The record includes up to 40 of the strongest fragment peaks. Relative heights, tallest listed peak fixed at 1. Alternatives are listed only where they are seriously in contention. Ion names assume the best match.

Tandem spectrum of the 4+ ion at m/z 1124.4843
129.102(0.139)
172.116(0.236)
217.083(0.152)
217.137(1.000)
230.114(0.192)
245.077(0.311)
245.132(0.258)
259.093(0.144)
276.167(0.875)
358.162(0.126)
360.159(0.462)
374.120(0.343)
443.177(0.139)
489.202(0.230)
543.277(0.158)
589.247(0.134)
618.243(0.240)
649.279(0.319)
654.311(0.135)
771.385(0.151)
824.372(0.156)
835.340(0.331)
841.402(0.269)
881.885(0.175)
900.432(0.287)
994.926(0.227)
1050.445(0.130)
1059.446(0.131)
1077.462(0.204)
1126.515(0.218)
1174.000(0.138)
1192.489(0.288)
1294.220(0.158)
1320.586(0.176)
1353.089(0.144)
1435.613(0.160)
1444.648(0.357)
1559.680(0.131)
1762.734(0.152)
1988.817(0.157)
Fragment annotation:
| m/z | ion |
|---|---|
| 276.17 | y2 +TR |
| 649.28 | y5 +EED |
| 835.34 | y7 +AD |
| 1077.46 | y9 +LE |
| 1192.49 | y10 +D |
| 1320.59 | y11 +K |
| 1435.61 | y12 +D |
| 1762.73 | y15 +PTE |
| 881.89 | y15++ |
| 994.93 | y17++ +PE |
| 1059.45 | y18++ +E |
| 1444.65 | y25++ |
| 245.13 | b2 +ML |
| 360.16 | b3 +D |
| 489.20 | b4 +E |
| 618.24 | b5 +E |
| 1050.45 | y18-H2O++ |
| 217.14 | a2 |
| 217.08 | int(DT) |
| 230.11 | int(TQ) |
| 245.08 | int(DE) |
| 259.09 | int(EE) |
| 358.16 | int(LDE) |
| 374.12 | int(DEE) |
| 443.18 | int(PTED) |
| 543.28 | int(PSETK) |
Proposed sequence: MLDEEGDTQTEETQPSETKEVEPEPTEDKDLEADEEDTR (90%)
Mods: none; Calculated monoisotopic mass: 4493.9035 Da; Error: +1.0 ppm; Bond coverage: 15 of 38; From protein: Eukaryotic translation initiation factor 2 subunit 2 (EIF2S2, P20042); Residues: 24-62; Precursor neutral mass: 4493.908 Da

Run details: Sampled organism(s): Homo sapiens. Conditions of this sample: clinical group: histologically normal; time: adult; material: gallbladder; extract: basic reversed-phase peptide fractionation; method: basic reversed-phase fractionation, LTQ Orbitrap Elite; fraction: 10. Dissociation method: HCD.